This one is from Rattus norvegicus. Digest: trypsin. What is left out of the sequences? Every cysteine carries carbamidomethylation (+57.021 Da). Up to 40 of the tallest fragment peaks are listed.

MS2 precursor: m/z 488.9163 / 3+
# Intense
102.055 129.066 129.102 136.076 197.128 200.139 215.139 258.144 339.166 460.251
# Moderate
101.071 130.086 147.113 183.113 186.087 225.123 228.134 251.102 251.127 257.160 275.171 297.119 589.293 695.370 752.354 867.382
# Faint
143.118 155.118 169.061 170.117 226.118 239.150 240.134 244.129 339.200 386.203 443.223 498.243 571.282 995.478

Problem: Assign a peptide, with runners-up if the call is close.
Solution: EINLKDYEGQQK (99%)

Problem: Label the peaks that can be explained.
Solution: {"101.071": "imm Q", "102.055": "a1", "129.102": "y1-H2O", "130.086": "y1-NH3", "136.076": "imm Y", "147.113": "y1", "186.087": "int. GQ", "200.139": "int. IN-CO", "215.139": "a2", "225.123": "b2-H2O", "228.134": "int. IN", "244.129": "int. KD", "257.160": "y2-H2O", "258.144": "y2-NH3", "275.171": "y2", "339.166": "b3-H2O", "386.203": "y3-NH3", "443.223": "y4-NH3", "460.251": "y4", "498.243": "y8++", "571.282": "y5-H2O", "589.293": "y5", "695.370": "b6-H2O", "752.354": "y6", "867.382": "y7", "995.478": "y8"}

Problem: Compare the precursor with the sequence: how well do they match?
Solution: From the calculated m/z, 488.9158, an error of +1.0 ppm follows.

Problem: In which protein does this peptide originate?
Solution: Fibrinogen alpha chain (Fga, P06399), residues 192 to 203.